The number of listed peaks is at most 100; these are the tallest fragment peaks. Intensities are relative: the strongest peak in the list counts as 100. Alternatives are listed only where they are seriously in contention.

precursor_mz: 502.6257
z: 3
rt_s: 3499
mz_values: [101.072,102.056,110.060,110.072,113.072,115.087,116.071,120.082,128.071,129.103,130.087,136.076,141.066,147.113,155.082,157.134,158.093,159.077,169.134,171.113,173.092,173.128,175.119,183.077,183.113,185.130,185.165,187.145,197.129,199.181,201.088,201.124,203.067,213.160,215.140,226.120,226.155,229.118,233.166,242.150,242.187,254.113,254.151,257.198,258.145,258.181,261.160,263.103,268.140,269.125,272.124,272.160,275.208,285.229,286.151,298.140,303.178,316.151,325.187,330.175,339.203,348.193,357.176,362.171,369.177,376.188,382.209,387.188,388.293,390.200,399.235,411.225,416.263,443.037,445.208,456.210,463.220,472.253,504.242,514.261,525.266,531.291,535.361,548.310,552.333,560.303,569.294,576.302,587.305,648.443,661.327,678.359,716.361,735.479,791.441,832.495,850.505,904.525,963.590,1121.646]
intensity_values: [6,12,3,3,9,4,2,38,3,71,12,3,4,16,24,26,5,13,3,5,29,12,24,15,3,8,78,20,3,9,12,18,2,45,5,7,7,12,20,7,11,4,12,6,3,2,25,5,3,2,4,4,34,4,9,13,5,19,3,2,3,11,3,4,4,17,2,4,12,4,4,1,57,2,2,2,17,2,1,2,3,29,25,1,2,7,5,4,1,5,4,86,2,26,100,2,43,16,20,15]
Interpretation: EAALGTLDSIFIKK - firm
Formula: C69H116N16O21
Precursor error: +3.4 ppm
Intensity explained: 37%
Bonds covered: 10 of 13
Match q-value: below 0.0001
From protein: Phosphoribosylamine--glycine ligase (purD, A0A0B7GZP3)
Position in protein: 160-173
Precursor neutral mass: 1504.855 Da
Order not shown by the fragments: E1-A2, L4-T6
Annotated peaks: 147.113 [y1], 275.208 [y2], 388.293 [y3], 535.361 [y4], 648.443 [y5], 735.479 [y6], 850.505 [y7], 963.590 [y8], 201.088 [b2], 272.124 [b3], 129.103 [y1-H2O], 130.087 [y1-NH3], 257.198 [y2-H2O], 258.181 [y2-NH3], 832.495 [y7-H2O], 552.333 [y10-H2O 2+], 183.077 [b2-H2O], 254.113 [b3-H2O], 525.266 [b6-H2O], 102.056 [a1], 173.092 [a2], 242.150 [int ALG], 254.151 [int LGT-H2O], 272.160 [int LGT], 298.140 [int LDS-H2O], 316.151 [int LDS], 348.193 [int SIF], 387.188 [int GTLD], 463.220 [int DSIF], 120.082 [Imm-F]
Another precursor seems to contribute: VLIFDLQR, 2+, precursor 502.30. Ions: 175.119 [y1], 213.160 [b2], 303.178 [y2], 416.263 [y3], 531.291 [y4], 678.359 [y5], 791.441 [y6], 904.525 [y7]

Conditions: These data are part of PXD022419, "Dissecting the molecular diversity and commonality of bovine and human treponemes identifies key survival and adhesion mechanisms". Recorded for this sample: material: cell pellet. Digested with trypsin. For these measurements the instrument was Q Exactive.